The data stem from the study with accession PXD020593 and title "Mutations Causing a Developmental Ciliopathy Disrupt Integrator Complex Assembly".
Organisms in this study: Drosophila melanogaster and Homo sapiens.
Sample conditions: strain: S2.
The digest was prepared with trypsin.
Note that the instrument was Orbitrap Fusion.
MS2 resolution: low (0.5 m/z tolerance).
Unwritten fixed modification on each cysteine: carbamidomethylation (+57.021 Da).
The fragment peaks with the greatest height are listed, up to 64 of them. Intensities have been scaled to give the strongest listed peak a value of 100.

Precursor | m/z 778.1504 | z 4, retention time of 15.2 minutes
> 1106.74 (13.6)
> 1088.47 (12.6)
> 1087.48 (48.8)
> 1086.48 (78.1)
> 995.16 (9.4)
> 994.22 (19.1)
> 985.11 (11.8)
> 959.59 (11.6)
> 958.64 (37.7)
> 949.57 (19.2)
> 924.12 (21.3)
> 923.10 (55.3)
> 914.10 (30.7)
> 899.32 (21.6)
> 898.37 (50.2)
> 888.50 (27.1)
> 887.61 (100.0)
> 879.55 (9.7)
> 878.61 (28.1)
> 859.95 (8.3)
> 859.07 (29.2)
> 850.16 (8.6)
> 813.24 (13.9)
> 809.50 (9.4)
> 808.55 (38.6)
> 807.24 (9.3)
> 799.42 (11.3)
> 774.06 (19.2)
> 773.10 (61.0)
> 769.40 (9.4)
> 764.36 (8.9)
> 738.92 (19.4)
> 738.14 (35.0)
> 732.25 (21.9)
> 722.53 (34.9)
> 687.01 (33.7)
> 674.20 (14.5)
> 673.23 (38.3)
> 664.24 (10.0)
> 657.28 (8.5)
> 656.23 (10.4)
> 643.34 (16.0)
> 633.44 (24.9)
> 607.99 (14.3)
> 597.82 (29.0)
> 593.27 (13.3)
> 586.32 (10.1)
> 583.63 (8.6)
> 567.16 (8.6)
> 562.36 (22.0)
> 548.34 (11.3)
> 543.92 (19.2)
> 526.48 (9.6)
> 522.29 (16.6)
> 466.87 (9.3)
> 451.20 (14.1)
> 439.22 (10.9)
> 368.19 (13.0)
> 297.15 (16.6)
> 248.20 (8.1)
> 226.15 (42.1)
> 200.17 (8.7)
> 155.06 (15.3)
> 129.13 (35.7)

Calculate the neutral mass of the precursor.
3108.572 Da, which is the difference m/z − 1.00728 multiplied by 4.

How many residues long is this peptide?
Residues: 35.

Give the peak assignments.
248.20: y2
764.36: y8
466.87: y10++
1086.48: y12
543.92: y12++
607.99: y13++
643.34: y14++
722.53: y16++
773.10: y17++
808.55: y18++
859.07: y19++
887.61: y20++
923.10: y21++
958.64: y22++
994.22: y23++
1106.74: y26++
738.14: y26+++
813.24: y29+++
673.23: b6
898.37: b9
562.36: b12++
597.82: b13++
129.13: y1-H2O
656.23: b6-NH3
633.44: b14++ or y22-H2O+++
687.01: y24+++ or y15++
799.42: y18-H2O++ or a8
674.20: b6 M+1
899.32: b9 M+1
1087.48: y12 M+1

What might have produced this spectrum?
SKENDVPGAPGAAAAGTATASAKPGPAAATTTATK (99%)